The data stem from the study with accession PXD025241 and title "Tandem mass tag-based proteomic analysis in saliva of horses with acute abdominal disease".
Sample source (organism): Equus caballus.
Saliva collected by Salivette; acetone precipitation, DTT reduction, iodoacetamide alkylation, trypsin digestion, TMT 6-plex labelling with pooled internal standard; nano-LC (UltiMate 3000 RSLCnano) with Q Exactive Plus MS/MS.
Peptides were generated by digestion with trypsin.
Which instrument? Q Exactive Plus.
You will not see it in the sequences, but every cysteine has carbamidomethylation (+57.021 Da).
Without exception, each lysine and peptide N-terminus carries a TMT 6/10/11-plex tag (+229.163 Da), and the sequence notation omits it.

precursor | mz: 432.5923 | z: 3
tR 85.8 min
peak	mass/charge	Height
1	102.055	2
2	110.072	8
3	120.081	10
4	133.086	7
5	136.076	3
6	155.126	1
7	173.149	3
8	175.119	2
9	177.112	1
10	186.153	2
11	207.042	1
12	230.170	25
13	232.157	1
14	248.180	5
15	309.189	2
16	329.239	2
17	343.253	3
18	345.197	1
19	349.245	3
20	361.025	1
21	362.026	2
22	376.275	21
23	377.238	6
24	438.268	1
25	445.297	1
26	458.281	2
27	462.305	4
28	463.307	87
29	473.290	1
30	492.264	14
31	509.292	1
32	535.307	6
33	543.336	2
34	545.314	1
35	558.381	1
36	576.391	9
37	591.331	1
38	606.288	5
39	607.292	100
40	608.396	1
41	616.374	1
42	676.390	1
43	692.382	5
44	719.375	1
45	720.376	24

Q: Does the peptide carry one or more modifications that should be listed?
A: Nope.

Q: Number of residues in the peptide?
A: 7 residues long.

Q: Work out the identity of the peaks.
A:
376.275 → y1 +K
463.307 → y2 +S
232.157 → y2 2+
576.391 → y3 +I
377.238 → b1 +F
492.264 → b2 +D
607.292 → b3 +D
720.376 → b4 +L
445.297 → y2-H2O
558.381 → y3-H2O
349.245 → a1
692.382 → a4
120.081 → Imm-F
230.170 → cleaved tag

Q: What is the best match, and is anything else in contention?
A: FDDLISK, 99%